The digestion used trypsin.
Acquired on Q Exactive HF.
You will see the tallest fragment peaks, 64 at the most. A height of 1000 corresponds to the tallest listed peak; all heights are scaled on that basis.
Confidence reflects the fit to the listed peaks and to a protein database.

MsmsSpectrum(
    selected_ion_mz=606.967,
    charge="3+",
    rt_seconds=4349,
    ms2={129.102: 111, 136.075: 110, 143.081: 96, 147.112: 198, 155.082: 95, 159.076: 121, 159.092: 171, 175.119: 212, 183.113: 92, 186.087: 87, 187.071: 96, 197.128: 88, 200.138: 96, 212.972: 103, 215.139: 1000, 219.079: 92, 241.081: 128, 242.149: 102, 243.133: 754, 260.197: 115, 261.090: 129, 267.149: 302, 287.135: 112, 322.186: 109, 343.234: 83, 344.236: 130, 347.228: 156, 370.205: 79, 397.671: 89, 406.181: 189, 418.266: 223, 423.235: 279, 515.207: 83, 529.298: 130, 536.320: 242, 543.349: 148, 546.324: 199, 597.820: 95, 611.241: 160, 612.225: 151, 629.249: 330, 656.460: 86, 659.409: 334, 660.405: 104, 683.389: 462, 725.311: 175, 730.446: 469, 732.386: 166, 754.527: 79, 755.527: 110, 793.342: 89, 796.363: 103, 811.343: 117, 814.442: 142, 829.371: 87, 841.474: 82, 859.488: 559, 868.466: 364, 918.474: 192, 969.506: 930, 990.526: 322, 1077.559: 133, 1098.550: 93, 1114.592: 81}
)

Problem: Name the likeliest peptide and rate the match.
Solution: QEEGANLSMEALQASLK, 99%

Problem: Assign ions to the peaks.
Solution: 129.102 = y1-18, 147.112 = y1, 241.081 = b2-17, 260.197 = y2, 287.135 = internal-QAS, 347.228 = y3, 418.266 = y4, 515.207 = b5, 529.298 = y5-17, 546.324 = y5, 611.241 = b6-18, 612.225 = b6-17, 629.249 = b6, 659.409 = y6, 725.311 = b7-17, 730.446 = y7, 829.371 = b8, 841.474 = y8-18, 859.488 = y8, 990.526 = y9, 1077.559 = y10
Probable co-eluting peptide: LETGQFLTFR, 2+, precursor 606.32. Ions: 175.119 = y1, 243.133 = b2, 322.186 = y2, 423.235 = y3, 536.320 = y4, 683.389 = y5, 868.466 = y7, 1098.550 = y9